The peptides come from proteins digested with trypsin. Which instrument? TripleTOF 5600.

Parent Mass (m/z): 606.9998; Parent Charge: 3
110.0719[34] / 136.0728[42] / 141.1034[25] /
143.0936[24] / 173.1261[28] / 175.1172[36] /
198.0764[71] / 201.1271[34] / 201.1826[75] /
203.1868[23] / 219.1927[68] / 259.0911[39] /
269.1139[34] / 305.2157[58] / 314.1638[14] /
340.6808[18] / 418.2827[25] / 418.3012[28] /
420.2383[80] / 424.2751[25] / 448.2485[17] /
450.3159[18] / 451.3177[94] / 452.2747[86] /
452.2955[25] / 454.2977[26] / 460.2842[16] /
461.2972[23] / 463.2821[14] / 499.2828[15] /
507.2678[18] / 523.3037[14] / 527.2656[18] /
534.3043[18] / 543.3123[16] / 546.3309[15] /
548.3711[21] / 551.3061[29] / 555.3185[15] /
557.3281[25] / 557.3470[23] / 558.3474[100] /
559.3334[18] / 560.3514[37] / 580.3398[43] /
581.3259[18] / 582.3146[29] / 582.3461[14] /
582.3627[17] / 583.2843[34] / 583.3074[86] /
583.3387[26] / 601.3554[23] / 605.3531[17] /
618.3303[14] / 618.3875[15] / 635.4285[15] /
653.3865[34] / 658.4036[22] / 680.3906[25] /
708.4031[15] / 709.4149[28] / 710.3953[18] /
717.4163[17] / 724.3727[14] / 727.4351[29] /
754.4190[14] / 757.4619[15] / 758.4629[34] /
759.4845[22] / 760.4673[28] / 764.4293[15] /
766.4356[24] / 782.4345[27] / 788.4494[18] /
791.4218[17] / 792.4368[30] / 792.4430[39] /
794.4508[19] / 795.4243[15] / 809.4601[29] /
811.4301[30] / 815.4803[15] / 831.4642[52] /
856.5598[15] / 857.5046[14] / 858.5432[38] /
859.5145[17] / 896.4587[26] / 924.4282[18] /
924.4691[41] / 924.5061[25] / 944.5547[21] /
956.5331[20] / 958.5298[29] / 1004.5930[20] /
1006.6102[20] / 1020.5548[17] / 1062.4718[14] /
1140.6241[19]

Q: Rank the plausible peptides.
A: (+304.21)-DYPPFIEAMK(+304.21)
Match probability: 0.99

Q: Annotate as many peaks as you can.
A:
* 136.07 = imm(Y)
* 420.24 = b1
* 451.32 = y1
* 555.32 = a2
* 582.36 = y2
* 583.31 = b2
* 653.39 = y3
* 764.43 = y4-H2O
* 782.43 = y4
* 924.47 = b5